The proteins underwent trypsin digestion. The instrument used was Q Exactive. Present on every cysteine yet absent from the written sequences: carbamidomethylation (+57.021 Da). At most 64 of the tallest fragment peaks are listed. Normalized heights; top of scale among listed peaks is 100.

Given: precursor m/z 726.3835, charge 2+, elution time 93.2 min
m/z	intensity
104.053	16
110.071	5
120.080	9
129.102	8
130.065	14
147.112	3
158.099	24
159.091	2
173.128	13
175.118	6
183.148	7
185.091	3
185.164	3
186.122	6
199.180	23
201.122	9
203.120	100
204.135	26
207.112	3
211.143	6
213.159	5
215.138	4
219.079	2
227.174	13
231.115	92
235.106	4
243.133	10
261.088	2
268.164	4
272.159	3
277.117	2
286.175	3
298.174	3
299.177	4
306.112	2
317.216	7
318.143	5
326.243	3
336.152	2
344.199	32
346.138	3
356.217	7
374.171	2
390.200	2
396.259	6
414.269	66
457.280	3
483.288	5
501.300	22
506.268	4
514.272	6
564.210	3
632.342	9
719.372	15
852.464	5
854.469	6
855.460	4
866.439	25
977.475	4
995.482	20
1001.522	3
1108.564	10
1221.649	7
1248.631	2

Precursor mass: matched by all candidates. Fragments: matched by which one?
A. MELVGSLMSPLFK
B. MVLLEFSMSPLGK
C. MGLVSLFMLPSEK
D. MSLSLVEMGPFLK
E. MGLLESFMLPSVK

B
Matching the b and y ions to the spectrum gives 3 for A, 15 for B, 2 for C, 2 for D and 2 for E.

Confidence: 0.99
Peak annotations: 147.112 y1; 204.135 y2; 317.216 y3; 414.269 y4; 501.300 y5; 632.342 y6; 719.372 y7; 866.439 y8; 995.482 y9; 1108.564 y10; 1221.649 y11; 231.115 b2; 344.199 b3; 457.280 b4; 1248.631 b11; 129.102 y1-H2O; 186.122 y2-H2O; 396.259 y4-H2O; 483.288 y5-H2O; 977.475 y9-H2O; 203.120 a2; 183.148 internal PL-CO; 185.091 internal SP; 185.164 internal VL-CO; 199.180 internal LL-CO; 207.112 internal FS-CO; 211.143 internal PL; 213.159 internal VL; 215.138 internal LE-CO; 219.079 internal SM; 227.174 internal LL; 235.106 internal FS; 243.133 internal LE; 268.164 internal PLG; 277.117 internal EF; 298.174 internal SPL; 306.112 internal SMS; 326.243 internal VLL; 356.217 internal LLE; 390.200 internal LEF; 104.053 immonium M; 120.080 immonium F